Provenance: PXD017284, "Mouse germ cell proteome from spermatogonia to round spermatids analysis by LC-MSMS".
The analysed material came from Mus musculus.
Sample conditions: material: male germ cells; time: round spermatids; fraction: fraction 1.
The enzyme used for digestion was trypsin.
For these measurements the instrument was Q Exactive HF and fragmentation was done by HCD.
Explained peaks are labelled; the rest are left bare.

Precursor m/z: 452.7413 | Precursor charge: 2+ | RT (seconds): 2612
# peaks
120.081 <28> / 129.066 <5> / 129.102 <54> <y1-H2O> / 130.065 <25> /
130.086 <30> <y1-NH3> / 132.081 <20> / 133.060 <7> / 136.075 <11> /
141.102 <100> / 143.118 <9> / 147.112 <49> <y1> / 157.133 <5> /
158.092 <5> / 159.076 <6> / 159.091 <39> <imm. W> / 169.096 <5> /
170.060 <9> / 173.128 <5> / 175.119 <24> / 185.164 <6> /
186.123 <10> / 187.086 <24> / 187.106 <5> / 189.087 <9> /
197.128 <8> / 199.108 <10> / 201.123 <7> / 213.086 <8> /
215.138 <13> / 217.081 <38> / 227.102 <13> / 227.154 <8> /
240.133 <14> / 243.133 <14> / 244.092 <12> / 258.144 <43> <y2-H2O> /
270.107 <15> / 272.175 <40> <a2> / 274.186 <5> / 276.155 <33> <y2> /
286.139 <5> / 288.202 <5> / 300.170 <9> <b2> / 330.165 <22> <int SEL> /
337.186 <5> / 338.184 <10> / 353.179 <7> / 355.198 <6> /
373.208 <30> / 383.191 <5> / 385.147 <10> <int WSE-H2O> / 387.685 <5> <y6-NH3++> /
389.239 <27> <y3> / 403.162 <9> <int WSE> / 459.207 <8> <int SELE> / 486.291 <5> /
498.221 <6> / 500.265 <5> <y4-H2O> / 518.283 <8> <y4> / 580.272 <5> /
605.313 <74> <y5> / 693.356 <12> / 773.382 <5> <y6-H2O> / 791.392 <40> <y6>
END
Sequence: LWSELEK
ID confidence: 0.99
Mods: none; Theoretical neutral mass: 903.4702 Da; Precursor error: -2.4 ppm; Bond coverage: 6 of 6; From protein: Golgb1 protein (Golgb1, B2RWW2); Taxon: Mus musculus; Observed mass: 903.468 Da; Residues whose order the peaks leave open: none